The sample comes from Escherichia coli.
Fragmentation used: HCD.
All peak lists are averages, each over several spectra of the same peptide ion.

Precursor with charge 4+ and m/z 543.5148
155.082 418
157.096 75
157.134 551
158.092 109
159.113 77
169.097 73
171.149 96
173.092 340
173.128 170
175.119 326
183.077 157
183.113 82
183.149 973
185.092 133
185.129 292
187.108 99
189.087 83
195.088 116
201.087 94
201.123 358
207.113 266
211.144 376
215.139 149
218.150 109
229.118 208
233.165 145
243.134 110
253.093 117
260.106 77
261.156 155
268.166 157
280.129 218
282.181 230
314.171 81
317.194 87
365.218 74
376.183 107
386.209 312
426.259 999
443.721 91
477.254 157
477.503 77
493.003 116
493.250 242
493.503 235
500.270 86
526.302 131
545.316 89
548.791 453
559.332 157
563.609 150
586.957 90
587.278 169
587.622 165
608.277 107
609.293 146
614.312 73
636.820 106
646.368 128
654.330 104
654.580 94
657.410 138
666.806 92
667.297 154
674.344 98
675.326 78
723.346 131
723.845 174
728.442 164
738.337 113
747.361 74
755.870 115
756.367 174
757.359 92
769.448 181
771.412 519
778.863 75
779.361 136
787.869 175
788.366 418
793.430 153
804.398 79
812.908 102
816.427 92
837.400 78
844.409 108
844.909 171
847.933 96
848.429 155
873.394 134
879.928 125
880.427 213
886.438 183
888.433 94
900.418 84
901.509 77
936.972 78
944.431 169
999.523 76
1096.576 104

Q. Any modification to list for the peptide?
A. No modifications to list.

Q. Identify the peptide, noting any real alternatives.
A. FIGHTMADAMPLDPDKNAAR
Confidence in the match: secure

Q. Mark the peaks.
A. 158.092: y1-17, 175.119: y1, 233.165: a2, 261.156: b2, 317.194: y3, 386.209: y7^2, 443.721: y8^2, 500.270: y9^2, 548.791: y10^2, 559.332: y5, 614.312: y11^2, 675.326: y19^3, 771.412: y7, 873.394: b8, 886.438: y8, 944.431: b9, 999.523: y9, 1096.576: y10

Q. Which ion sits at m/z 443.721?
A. m/z 443.721 is assigned as y8^2, that is, the last 8 residues (DPDKNAAR), charge 2+.

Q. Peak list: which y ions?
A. y1, y3, y5, y7, y8, y9, y10, y11 and y19.

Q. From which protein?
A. Lipid-A-disaccharide synthase (lpxB, P10441), residues 163 to 182.